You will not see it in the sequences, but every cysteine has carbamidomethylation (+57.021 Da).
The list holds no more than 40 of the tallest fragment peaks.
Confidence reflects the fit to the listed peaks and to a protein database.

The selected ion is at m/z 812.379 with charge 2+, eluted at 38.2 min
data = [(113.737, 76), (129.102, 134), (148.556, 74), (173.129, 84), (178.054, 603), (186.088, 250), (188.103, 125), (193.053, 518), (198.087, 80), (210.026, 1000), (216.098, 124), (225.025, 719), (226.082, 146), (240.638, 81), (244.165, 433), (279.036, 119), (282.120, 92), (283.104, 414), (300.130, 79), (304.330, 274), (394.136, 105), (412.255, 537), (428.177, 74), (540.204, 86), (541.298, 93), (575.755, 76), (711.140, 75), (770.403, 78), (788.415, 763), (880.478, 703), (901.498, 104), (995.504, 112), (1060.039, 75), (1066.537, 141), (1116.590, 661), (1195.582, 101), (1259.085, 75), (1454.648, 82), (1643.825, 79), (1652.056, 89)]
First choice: ENGQEADPEIEPAPK
Assignment confidence: secure
Matched intensity: 33% | Cleavages seen: 7 of 14 | Observed mass: 1622.743 Da | Stretches of unproven order: E1-Q4, P8-I10, P12-A13, P14-K15
Annotation:
- y2 +PK, 244.165
- y4 +PA, 412.255
- y5 +E, 541.298
- y8 +PEI, 880.478
- y9 +D, 995.504
- y10 +A, 1066.537
- y11 +E, 1195.582
- y1-H2O, 129.102
- b2-H2O, 226.082
- b3-H2O, 283.104
- b5-H2O, 540.204
- a2, 216.098
- internal-NGQ, 300.130

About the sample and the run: Digestion enzyme: trypsin. The experiment used Q Exactive as its mass spectrometer.